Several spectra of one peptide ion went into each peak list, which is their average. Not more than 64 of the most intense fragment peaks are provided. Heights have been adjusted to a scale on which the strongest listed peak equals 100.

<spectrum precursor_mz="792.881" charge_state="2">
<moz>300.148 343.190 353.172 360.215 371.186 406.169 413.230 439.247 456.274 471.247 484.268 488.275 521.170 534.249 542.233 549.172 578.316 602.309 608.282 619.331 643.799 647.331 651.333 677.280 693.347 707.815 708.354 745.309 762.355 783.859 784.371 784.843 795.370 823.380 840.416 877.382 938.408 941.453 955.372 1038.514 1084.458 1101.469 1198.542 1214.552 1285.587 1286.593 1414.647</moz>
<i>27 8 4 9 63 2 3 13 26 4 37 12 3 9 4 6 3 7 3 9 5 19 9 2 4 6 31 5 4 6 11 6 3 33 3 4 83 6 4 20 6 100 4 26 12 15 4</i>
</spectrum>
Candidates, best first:
#1 GLEALYDDGYQNVK	high
Modified residues: none
Molecular formula: C70H105N17O25
Theoretical neutral mass: 1583.7468 Da
Cleavages seen: 10 of 13
Residues whose order the peaks leave open: G1-L2, N12-K14
Assignments: 300.148 b3; 343.190 y3-NH3; 353.172 b4-H2O; 360.215 y3; 371.186 b4; 406.169 internal-YQN; 456.274 a5; 471.247 y4-NH3; 484.268 b5; 488.275 y4; 542.233 y9-H2O(2+); 619.331 a6; 647.331 b6; 651.333 y5; 707.815 y12(2+); 708.354 y6; 762.355 b7; 783.859 p-H2O(2+); 784.371 p-H2O(2+) M+1; 823.380 y7; 877.382 b8; 938.408 y8; 1101.469 y9; 1214.552 y10; 1285.587 y11; 1286.593 y11 M+1

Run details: Taxon: Zea mays. For these spectra the fragmentation method was CID.